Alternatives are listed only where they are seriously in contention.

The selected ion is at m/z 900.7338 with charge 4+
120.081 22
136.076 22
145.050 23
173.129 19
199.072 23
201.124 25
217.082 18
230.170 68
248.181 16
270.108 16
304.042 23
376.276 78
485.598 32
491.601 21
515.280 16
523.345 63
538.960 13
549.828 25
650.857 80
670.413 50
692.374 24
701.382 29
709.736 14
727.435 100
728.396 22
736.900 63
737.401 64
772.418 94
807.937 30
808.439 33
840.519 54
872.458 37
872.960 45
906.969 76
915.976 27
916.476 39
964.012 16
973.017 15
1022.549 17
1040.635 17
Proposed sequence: (+229.16)-RTGPAATTLSDTAAAESLVDSSEVTVIGFFK(+229.16) (90%)
PTMs: a TMT 6/10/11-plex tag on the N-terminus and a TMT 6/10/11-plex tag on K31
Chemical formula: C153[13C]8H261N37[15N]2O53
Monoisotopic mass: 3598.9136 Da
Bonds covered: 14 of 30
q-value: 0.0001
Protein match: Protein disulfide-isomerase (P4hb, P09103)
Position in protein: 134-164
Taxon: Mus musculus
Fragment ions:
| m/z | ion |
|---|---|
| 727.435 | y4 |
| 772.418 | b14^2+ |
| 650.857 | b11^2+ |
| 376.276 | y1 |
| 906.969 | b17-H2O^2+ |
| 230.170 | cleaved tag |
| 737.401 | b13^2+ M+1 |
| 736.900 | b13^2+ |
| 523.345 | y2 |
| 840.519 | y5 |
| 670.413 | y3 |
| 872.960 | b16^2+ M+1 |
| 916.476 | b17^2+ M+1 |
| 872.458 | b16^2+ |
| 808.439 | b15^2+ M+1 |
| 807.937 | b15^2+ |
| 701.382 | b12^2+ |
| 915.976 | b17^2+ |
| 201.124 | int LS |
| 549.828 | b9^2+ |
| 692.374 | b12-H2O^2+ |
| 199.072 | int DT-H2O |
| 120.081 | Imm-F |
| 173.129 | int LS-CO |
| 217.082 | int DT |
| 1040.635 | y7 |
| 964.012 | b18-NH3^2+ |

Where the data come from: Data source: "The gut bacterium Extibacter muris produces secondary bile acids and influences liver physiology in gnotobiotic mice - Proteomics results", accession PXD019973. The biological material was derived from Mus musculus. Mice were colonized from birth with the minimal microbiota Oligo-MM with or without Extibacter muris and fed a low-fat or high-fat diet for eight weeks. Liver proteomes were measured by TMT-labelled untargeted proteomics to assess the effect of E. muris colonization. Sample conditions: material: liver. Protease for the digest: trypsin. Spectrometer: Q Exactive HF.